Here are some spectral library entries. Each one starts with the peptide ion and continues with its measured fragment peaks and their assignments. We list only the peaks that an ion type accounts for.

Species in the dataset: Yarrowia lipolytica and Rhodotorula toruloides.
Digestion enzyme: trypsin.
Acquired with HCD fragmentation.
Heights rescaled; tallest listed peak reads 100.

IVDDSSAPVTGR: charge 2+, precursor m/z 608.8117
185.164	45	a2
213.159	20	b2
231.060	1	internal DD
232.139	2	y2
318.092	2	internal DDS
328.185	5	b3
330.128	2	internal VDD
333.187	3	y3
417.160	1	internal VDDS
443.213	3	b4
512.281	1	y5-17
529.308	32	y5
530.243	2	b5
552.270	1	y11(2+)
599.806	1	prec-18(2+)
600.345	12	y6
670.303	2	b7-18
687.377	18	y7
774.409	20	y8
889.436	18	y9
986.451	5	y10-18
1004.461	100	y10
1103.530	11	y11
ID confidence: 99%

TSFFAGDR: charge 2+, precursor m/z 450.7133
120.080	77	imm. F
158.092	6	y1-17
161.091	34	a2
171.076	8	b2-18
175.118	28	y1
189.086	25	b2
267.148	19	internal FF-28
273.120	5	y2-17
283.139	4	y5(2+)
295.143	9	internal FF
318.143	25	b3-18
347.167	20	y3
356.673	6	y6(2+)
418.203	77	y4
441.705	6	prec-18(2+)
565.272	100	y5
712.339	87	y6
799.370	22	y7
ID confidence: 99%